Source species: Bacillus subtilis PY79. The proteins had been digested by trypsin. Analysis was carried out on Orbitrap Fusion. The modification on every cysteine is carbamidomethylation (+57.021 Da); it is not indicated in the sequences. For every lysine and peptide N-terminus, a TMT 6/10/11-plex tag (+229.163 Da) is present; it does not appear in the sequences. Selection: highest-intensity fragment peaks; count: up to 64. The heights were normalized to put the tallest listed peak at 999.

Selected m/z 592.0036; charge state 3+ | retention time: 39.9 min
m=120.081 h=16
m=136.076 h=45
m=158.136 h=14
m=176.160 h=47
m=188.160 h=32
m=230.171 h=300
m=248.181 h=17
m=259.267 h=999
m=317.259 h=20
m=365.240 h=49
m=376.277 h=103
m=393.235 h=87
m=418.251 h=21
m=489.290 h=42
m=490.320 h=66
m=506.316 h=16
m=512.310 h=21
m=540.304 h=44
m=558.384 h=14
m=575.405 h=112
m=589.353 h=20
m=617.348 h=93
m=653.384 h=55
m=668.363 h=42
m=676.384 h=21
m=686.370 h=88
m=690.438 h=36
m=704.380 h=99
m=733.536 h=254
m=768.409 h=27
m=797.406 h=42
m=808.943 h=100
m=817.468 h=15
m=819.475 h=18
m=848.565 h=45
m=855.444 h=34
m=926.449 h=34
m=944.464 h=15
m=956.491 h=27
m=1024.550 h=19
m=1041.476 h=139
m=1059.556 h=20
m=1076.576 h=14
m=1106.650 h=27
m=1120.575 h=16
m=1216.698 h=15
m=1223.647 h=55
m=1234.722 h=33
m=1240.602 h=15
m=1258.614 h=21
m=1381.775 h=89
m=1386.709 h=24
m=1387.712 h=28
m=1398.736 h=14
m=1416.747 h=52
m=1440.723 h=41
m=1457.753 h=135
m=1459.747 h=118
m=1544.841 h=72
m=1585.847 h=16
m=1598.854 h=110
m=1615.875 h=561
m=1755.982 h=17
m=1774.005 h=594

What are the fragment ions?
376.28: y1 +K
733.54: y2 +K
848.57: y3 +N[Deamidated]
1106.65: y5 +EE
1381.78: y7 +FQ
393.24: b1 +Y
540.30: b2 +F
668.36: b3 +Q
797.41: b4 +E
926.45: b5 +E
1041.48: b6 +N[Deamidated]
1398.74: b7 +K
1216.70: y6-H2O
365.24: a1
512.31: a2
1774.01: parent
120.08: imm. F
136.08: imm. Y
230.17: intact tag

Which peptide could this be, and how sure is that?
* YFQEEN[Deamidated]KK [very high]